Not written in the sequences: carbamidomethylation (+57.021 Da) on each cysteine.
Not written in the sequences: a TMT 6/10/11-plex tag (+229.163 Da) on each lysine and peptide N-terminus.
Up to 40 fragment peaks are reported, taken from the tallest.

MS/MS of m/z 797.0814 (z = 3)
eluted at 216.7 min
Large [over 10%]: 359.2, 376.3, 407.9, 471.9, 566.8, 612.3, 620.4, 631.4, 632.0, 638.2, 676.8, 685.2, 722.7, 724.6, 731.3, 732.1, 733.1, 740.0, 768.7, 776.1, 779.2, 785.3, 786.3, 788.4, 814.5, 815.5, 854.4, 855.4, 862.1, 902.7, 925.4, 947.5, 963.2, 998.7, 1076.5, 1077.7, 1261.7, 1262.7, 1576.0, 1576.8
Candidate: ELTQVFEFQLASEDM(+15.99)K
Confidence: probable
Monoisotopic mass: 2388.2289 Da; Error: -2.7 ppm; Cleavages seen: 9 of 15; From protein: 3-alpha-hydroxysteroid dehydrogenase (Akr1c9, P23457); Residues: 279-294; Protein's organism: Rattus norvegicus
Matched peaks: 359.2 [b_1] | 376.3 [y_1] | 612.3 [b_8^2+] | 620.4 [y_3-H2O] | 638.2 [y_3] | 676.8 [b_9^2+] | 733.1 [b_10^2+] | 768.7 [b_11^2+] | 854.4 [y_5] | 855.4 [y_5 isotope] | 925.4 [y_6] | 947.5 [b_6] | 1076.5 [b_7]

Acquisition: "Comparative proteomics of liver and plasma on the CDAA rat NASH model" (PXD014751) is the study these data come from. The origin of the sample is Rattus norvegicus. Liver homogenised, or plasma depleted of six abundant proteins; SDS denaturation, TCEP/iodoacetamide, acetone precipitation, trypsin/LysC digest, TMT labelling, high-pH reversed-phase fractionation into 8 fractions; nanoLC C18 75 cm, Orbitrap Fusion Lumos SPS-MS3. The sample: strain: Han Wistar (RjHan:WI); time: 12 weeks on diet; diet: CDAA and CSAA animals mixed in one TMT plex. Digestion was done with trypsin. The instrument was Orbitrap Fusion Lumos, and the fragmentation method was CID. Fragment m/z values are accurate only to about 0.5.